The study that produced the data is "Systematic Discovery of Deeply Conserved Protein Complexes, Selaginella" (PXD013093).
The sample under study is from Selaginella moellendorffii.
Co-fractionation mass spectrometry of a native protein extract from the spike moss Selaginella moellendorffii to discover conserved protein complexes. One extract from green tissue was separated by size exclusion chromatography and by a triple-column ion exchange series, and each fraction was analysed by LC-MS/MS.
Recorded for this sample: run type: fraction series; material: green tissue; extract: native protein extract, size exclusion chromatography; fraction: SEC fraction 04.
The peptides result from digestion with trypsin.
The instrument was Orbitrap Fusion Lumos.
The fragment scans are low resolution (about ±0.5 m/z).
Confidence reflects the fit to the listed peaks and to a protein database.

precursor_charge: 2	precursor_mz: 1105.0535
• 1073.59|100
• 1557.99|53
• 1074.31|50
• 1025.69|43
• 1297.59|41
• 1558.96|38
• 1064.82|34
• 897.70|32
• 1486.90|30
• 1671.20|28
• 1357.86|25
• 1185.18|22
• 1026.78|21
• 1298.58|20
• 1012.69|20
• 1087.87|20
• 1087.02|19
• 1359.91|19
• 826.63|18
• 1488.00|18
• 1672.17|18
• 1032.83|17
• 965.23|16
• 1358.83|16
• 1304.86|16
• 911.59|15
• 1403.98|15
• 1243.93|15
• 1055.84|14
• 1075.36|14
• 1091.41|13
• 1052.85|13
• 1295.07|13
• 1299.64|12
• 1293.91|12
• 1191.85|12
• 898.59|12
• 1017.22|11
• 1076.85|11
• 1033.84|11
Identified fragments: {"y14": 1557.99, "y9": 1025.69, "y14 isotope": 1558.96, "y7": 897.70, "y13": 1486.90, "y12": 1357.86, "y9 isotope": 1026.78, "y6": 826.63, "y13 isotope": 1488.00, "y12 isotope": 1358.83, "y11": 1243.93, "y20++": 1055.84, "y7 isotope": 898.59}
Potential peptides:
* VSGPVVIAENM[Oxidation]AGAAM[Oxidation]YELVR 90%
Mods: oxidation on M11 and oxidation on M16
Formula: C95H157N25O31S2
Theoretical neutral mass: 2208.0919 Da
Precursor mass error: +0.3 ppm
Species: Selaginella moellendorffii
Observed mass: 2208.092 Da